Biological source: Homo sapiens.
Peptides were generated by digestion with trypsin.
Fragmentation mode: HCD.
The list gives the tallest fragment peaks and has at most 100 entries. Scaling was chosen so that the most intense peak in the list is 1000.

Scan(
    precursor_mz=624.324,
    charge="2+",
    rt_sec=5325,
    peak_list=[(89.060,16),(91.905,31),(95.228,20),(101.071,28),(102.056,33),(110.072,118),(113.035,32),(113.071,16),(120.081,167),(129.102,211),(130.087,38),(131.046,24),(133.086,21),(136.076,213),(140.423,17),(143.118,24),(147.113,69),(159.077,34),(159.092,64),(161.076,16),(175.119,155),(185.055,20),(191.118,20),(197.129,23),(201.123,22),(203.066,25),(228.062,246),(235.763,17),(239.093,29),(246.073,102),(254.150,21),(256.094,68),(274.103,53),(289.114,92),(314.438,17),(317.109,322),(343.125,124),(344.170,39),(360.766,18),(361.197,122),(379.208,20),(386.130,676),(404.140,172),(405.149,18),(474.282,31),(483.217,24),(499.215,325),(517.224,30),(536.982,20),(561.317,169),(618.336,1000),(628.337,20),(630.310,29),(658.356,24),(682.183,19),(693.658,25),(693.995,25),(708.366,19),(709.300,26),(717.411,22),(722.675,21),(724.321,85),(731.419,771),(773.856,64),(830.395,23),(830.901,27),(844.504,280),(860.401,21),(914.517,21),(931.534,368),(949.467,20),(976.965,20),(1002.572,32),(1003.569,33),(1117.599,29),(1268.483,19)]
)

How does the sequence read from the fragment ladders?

With a charge of 2+, the precursor at m/z 624.324 amounts to 1246.633 Da as a neutral molecule.

y series read C-terminus first; origin at water plus a proton (19.018):
y1 175.119: +156.101 = R
y2 361.197: +186.078 = W
y3 474.282: +113.085 = L/I
y4 561.317: +87.035 = S
y5 618.336: +57.019 = G
y6 731.419: +113.083 = L/I
y7 844.504: +113.085 = L/I
y8 931.534: +87.030 = S
y9 1002.572: +71.038 = A
y10 1117.599: +115.027 = D
Step from the final y ion to the whole peptide (MH+): 130.04 = S with the terminal +43.01

Reading the b ions from the N-terminus, with a proton (1.007) as the start:
b1 131.046: +130.039 = S with the terminal +43.01
b2 246.073: +115.027 = D
b3 317.109: +71.036 = A
b4 404.140: +87.031 = S
b5 517.224: +113.084 = L/I
b6 630.310: +113.086 = L/I

The peptide comes out as (+43.01)-SDASLLGSLWR, calculated mass 1246.631 Da. The steps do not tell L from I, so the letters chosen there are not shown by the ladders.

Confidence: firm
Peak assignments: 131.05 [b_1], 159.08 [internal-AS], 159.09 [W immonium], 175.12 [y_1], 201.12 [internal-SL], 228.06 [b_2-H2O], 246.07 [b_2], 256.09 [internal-DAS-H2O], 274.10 [internal-DAS], 289.11 [a_3], 317.11 [b_3], 344.17 [y_2-NH3], 361.20 [y_2], 386.13 [b_4-H2O], 404.14 [b_4], 474.28 [y_3], 499.22 [b_5-H2O], 517.22 [b_5], 561.32 [y_4], 618.34 [y_5], 630.31 [b_6], 731.42 [y_6], 844.50 [y_7], 914.52 [y_8-NH3], 931.53 [y_8], 1002.57 [y_9], 1003.57 [y_9 iso1], 1117.60 [y_10]